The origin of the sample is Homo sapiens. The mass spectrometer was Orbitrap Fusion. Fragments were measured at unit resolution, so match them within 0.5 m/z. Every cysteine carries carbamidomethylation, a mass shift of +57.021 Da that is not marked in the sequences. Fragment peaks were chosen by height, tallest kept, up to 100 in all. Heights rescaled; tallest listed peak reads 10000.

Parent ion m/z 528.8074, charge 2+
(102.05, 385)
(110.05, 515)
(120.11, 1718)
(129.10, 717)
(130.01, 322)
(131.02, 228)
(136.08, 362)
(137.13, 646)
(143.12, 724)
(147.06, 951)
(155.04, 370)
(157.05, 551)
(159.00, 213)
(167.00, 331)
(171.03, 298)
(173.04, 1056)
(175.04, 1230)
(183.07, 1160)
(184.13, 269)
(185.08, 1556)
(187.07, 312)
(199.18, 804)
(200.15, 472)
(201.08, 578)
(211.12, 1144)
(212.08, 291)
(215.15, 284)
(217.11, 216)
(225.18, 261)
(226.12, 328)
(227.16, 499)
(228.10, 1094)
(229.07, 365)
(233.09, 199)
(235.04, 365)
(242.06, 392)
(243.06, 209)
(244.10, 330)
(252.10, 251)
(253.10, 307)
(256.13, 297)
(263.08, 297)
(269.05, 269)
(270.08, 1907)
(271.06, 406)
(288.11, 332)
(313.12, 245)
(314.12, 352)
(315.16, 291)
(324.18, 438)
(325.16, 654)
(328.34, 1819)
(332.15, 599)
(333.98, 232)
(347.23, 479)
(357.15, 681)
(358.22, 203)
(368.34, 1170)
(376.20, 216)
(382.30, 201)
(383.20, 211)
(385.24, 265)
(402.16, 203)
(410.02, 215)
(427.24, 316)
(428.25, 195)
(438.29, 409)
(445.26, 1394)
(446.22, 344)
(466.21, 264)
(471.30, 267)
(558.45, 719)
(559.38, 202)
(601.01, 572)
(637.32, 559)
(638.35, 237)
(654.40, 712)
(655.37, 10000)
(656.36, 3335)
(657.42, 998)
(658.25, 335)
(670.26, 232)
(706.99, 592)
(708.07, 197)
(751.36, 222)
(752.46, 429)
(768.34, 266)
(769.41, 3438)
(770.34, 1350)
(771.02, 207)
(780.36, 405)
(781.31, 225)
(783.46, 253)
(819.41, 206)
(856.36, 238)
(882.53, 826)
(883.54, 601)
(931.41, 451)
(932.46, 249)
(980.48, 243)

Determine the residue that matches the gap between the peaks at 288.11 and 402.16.
That is a gap of 114.05, so it matches asparagine (N) (residue mass 114.04).

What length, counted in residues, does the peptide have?
Peptide length = 9 residues.

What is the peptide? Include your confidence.
SSLNPILFR(+10) (99%)

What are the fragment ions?
120.11 immonium F
147.06 a2
157.05 b2-H2O
175.04 b2
185.08 y1
270.08 b3-H2O
288.11 b3
314.12 y2-H2O
328.34 y5²⁺
332.15 y2
402.16 b4
427.24 y3-H2O
445.26 y3
446.22 y3+i
655.37 y5
656.36 y5+i
769.41 y6
770.34 y6+i
882.53 y7
883.54 y7+i

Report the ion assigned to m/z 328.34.
The ion y5²⁺ accounts for m/z 328.34: the last 5 residues (PILFR), charge 2+.

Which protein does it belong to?
Dolichyl-diphosphooligosaccharide--protein glycosyltransferase 48 kDa subunit (DDOST, P39656), residues 190 to 198.

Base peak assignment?
The ion y5 accounts for m/z 655.37: the last 5 residues (PILFR), charge 1+.

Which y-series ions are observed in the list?
y1, y2, y3, y5, y6 and y7.